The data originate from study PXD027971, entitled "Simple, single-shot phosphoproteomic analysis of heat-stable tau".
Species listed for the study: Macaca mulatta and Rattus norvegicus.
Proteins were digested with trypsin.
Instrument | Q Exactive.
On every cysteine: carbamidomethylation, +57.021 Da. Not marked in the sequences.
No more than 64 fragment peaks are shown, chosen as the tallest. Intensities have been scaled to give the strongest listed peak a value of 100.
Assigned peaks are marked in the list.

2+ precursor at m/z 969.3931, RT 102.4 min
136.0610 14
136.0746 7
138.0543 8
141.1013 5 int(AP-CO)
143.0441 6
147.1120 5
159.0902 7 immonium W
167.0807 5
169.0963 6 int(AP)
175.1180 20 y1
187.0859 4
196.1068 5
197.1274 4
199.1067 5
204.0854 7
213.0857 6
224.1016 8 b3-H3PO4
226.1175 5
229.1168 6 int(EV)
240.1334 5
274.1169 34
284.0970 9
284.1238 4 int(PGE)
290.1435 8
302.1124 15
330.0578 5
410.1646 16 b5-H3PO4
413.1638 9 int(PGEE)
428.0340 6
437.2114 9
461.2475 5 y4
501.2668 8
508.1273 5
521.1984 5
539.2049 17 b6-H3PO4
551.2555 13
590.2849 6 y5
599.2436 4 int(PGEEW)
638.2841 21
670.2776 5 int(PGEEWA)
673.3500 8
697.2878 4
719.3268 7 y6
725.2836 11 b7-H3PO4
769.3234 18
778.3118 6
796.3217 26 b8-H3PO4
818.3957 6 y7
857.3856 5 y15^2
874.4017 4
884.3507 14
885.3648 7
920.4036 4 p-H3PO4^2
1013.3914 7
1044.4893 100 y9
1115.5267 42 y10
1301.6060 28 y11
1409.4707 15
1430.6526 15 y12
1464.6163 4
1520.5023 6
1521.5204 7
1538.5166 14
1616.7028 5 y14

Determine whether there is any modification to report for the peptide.
Yes, it is modified: phosphorylation on S2.

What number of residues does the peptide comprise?
17 residues.

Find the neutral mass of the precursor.
From (m/z − 1.00728) × 2 we get 1936.772 Da.

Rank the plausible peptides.
GS(ph)PGEEWAPEVEEASQR
Match confidence: 0.90

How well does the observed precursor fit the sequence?
The mass error is -6.4 ppm, as the calculated m/z is 969.3993.

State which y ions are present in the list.
y1, y4, y5, y6, y7, y9, y10, y11, y12, y14 and y15.